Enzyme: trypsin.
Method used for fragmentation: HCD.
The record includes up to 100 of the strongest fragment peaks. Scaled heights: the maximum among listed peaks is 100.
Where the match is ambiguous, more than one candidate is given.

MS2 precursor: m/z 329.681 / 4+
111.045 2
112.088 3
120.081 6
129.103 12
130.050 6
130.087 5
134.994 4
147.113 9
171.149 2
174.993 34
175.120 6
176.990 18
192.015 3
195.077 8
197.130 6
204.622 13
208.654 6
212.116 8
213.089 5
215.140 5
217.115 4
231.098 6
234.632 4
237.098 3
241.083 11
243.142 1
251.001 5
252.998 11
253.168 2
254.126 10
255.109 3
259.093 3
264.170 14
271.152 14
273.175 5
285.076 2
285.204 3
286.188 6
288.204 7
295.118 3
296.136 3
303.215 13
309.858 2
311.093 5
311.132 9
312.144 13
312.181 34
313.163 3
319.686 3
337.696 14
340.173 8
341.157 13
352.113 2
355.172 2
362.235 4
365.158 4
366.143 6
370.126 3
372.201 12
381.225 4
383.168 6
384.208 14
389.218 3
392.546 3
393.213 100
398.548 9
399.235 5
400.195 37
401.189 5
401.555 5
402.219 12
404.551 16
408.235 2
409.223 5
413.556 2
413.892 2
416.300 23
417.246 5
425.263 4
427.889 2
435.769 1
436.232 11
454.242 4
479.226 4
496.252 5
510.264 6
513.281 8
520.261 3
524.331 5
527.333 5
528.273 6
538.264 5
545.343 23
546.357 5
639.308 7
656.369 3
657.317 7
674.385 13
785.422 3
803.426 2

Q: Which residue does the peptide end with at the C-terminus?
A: K, that is, lysine.

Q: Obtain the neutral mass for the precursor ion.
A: The expression (m/z − 1.00728) × 4 evaluates to 1314.695 Da.

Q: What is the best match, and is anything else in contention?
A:
* NRELEEELRK [very high]

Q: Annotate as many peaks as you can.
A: 147.113 y1 | 303.215 y2 | 416.300 y3 | 208.654 y3 2+ | 545.343 y4 | 273.175 y4 2+ | 674.385 y5 | 337.696 y5 2+ | 803.426 y6 | 402.219 y6 2+ | 271.152 b2 | 400.195 b3 | 513.281 b4 | 129.103 y1-H2O | 130.087 y1-NH3 | 285.204 y2-H2O | 286.188 y2-NH3 | 527.333 y4-H2O | 264.170 y4-H2O 2+ | 656.369 y5-H2O | 785.422 y6-H2O | 393.213 y6-H2O 2+ | 254.126 b2-NH3 | 383.168 b3-NH3 | 496.252 b4-NH3 | 372.201 a3 | 231.098 internal EE-CO | 241.083 internal EE-H2O | 259.093 internal EE | 381.225 internal REL-H2O | 399.235 internal REL | 112.088 imm. R-NH3